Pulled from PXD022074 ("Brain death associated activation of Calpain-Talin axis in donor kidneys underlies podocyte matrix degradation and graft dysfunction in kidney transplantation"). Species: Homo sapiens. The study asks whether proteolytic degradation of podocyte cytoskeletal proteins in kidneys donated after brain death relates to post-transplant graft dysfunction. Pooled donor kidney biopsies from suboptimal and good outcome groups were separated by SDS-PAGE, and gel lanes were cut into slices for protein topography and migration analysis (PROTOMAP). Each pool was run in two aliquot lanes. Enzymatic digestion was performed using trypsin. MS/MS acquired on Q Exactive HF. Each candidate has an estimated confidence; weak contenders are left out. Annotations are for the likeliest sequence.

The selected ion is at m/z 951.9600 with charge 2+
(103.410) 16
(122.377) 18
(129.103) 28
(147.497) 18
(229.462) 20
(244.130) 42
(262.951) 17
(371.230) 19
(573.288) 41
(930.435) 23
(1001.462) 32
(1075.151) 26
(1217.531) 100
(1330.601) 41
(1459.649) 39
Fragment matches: y8 (930.44) | y9 +A (1001.46) | y11 +SE (1217.53) | y12 +I (1330.60) | y13 +E (1459.65) | b5 (573.29) | internal DK (244.13)
Best match: SLDKEISEAFTSTGFDR
Estimated confidence: highly likely, 90%
Mods: none; Precursor error: +2.5 ppm; Neutral mass: 1901.905 Da; Residues whose order the peaks leave open: S1-K4, S7-E8, F10-R17